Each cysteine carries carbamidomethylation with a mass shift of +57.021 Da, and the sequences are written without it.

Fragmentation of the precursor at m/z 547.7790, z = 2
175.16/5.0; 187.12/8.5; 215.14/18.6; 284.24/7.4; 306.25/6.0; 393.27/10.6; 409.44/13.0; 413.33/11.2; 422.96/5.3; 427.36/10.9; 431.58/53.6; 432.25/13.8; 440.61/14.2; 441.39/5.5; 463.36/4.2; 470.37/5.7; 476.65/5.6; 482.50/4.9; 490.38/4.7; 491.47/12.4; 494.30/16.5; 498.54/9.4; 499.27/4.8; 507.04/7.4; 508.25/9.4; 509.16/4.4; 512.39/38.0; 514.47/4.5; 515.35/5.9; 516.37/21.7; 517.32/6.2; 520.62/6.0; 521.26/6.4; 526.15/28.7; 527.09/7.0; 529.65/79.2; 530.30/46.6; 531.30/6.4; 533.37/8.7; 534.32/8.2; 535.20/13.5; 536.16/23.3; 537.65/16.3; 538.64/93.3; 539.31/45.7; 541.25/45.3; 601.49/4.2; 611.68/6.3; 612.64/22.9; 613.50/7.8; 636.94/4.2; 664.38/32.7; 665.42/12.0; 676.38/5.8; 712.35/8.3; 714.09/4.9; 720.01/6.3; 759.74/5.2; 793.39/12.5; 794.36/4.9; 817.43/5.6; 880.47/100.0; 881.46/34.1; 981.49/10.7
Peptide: ITSEIGTSMR
Estimated probability: 99%
PTMs: none
Molecular formula: C44H79N13O17S
Error: -0.3 ppm
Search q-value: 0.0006
Precursor neutral mass: 1093.543 Da
Residues whose order the peaks leave open: I5-G6
Labelled peaks:
880.47: y8
538.64: precursor-H2O++
881.46: y8 M+1
664.38: y6
516.37: a5
215.14: b2
494.30: y4
793.39: y7
491.47: y9++
665.42: y6 M+1
413.33: b4-H2O
981.49: y9
393.27: y3
533.37: y5-H2O
187.12: a2
284.24: b3-H2O
306.25: y2
175.16: y1
794.36: y7 M+1
601.49: b6

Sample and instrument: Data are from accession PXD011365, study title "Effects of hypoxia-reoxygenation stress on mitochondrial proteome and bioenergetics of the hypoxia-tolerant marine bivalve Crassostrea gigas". The analysed material came from Magallana gigas. Recorded for this sample: material: gill mitochondria; extract: phosphoprotein-enriched mitochondrial proteins. Enzymatic digestion was performed using trypsin. Fragment m/z values are accurate only to about 0.5.